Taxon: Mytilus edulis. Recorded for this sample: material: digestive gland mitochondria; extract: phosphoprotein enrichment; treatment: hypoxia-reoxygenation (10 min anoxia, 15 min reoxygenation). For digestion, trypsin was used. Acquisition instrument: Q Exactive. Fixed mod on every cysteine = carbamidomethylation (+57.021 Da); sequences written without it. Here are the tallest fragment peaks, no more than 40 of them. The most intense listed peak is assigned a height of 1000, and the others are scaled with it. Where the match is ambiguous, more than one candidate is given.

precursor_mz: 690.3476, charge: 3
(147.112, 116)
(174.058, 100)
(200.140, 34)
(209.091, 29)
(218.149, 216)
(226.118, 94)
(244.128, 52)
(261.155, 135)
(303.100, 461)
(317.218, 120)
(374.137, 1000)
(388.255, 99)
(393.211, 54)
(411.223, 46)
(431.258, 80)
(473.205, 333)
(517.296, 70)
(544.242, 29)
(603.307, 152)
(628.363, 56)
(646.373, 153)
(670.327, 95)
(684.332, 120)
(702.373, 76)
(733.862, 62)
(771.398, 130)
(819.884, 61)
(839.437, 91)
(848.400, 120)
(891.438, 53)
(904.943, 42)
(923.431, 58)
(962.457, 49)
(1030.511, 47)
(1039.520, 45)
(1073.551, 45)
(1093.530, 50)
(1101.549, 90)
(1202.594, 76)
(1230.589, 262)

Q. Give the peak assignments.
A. 147.11: y1; 261.16: y2; 431.26: y4; 603.31: y6; 702.37: y7; 839.44: y8; 1039.52: y10; 771.40: b6; 1030.51: b9; 1101.55: b10; 1230.59: b11; 684.33: b12++; 733.86: b13++; 819.88: b15++; 848.40: b16++; 904.94: b17++; 244.13: y2-NH3; 1093.53: y11-NH3; 1073.55: a10; 1202.59: a11

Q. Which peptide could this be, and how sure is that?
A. RKEELDTSAAEHVGDGINK, 0.99